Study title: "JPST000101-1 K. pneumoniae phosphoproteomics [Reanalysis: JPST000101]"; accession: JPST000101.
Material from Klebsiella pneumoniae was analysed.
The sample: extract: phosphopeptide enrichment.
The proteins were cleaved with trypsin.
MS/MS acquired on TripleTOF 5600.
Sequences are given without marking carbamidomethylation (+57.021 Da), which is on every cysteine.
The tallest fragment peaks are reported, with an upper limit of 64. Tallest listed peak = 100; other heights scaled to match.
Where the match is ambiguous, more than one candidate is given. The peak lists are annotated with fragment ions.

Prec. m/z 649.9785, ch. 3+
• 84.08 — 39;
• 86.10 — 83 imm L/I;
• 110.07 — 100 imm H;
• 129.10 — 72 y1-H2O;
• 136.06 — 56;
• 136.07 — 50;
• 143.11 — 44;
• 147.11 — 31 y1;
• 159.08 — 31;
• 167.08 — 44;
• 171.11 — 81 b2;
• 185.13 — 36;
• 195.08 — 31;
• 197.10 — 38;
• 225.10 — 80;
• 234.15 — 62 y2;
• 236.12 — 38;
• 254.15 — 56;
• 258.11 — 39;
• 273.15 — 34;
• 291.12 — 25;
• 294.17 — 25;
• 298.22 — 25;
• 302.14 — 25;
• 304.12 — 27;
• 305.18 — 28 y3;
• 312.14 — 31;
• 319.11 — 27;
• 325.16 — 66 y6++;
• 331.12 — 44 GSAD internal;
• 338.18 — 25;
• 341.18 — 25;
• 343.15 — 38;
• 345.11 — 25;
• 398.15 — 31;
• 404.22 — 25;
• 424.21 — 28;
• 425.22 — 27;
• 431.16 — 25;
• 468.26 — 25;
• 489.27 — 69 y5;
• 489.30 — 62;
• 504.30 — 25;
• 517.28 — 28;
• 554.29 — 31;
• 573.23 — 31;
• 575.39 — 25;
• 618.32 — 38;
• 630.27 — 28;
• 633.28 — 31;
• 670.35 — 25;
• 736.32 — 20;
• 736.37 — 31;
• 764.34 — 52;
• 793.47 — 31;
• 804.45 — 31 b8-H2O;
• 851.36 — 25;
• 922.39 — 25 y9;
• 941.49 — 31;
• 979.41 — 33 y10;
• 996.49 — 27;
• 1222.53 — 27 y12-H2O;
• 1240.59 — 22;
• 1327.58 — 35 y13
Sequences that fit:
#1 VALLSHSNFGSADCPSASK | confident, 99%
PTMs: only the fixed ones | Formula: C82H130N24O29S | Calculated monoisotopic mass: 1946.9156 Da | Share of listed intensity explained: 32% | Bond coverage: 9 of 18 | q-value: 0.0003 | Order not shown by the fragments: V1-A2, L3-H6, S7-F9, S11-D13, P15-S16